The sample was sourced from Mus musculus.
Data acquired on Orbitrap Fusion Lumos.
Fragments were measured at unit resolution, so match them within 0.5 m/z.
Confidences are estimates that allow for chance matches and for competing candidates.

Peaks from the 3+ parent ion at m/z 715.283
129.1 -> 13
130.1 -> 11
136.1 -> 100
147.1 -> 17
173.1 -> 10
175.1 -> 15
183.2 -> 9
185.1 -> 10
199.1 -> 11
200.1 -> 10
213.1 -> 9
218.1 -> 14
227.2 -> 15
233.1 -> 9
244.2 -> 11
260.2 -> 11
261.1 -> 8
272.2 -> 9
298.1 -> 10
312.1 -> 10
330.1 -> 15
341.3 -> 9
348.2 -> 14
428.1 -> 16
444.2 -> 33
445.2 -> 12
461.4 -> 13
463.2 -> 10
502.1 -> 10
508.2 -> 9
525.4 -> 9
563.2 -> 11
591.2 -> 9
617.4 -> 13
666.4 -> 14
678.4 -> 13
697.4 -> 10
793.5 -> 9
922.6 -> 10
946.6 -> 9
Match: no peptide assigned